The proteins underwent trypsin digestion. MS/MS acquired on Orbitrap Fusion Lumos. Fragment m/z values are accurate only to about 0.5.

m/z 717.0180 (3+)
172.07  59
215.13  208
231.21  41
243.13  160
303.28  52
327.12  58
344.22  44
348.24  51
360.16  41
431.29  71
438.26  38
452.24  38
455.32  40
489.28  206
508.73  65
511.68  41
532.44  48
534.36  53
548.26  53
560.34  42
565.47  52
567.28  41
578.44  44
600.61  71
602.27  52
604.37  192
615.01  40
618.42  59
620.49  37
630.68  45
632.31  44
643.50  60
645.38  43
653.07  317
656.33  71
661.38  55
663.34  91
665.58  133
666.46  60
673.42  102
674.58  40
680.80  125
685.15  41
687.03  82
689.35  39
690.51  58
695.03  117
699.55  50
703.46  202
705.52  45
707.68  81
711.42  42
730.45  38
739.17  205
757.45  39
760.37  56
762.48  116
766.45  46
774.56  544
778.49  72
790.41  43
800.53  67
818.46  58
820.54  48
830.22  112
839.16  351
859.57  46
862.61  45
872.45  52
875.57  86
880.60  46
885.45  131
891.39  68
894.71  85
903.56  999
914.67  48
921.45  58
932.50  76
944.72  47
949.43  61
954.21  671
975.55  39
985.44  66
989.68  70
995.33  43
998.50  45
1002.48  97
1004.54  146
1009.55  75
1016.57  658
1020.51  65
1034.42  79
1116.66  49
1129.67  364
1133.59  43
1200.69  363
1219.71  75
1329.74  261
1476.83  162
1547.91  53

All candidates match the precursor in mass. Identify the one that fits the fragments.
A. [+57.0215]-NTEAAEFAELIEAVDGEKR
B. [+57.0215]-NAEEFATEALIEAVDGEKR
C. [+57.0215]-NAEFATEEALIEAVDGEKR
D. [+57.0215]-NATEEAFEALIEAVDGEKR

Candidate D. The b and y ion matches total 23 for A, 23 for B, 23 for C and 30 for D.

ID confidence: 85%
Fragment annotation:
172.07	b1
215.13	a2
243.13	b2
303.28	y2
344.22	b3
452.24	y8++
455.32	b4-H2O
489.28	y4
508.73	y9++
565.47	y10++
567.28	b10++
602.27	b5
604.37	y5
665.58	y12++
673.42	b6
674.58	b6 13C
703.46	y6
739.17	y13++
757.45	y7-NH3
774.56	y7 or y14++
820.54	b7
839.16	y15++
859.57	b16++
885.45	y8-H2O
894.71	y16-H2O++
903.56	y8 or y16++
921.45	a8
949.43	b8
954.21	y17++
989.68	y18++
1002.48	b9-H2O
1016.57	y9
1020.51	b9
1129.67	y10
1133.59	b10
1200.69	y11
1329.74	y12
1476.83	y13
1547.91	y14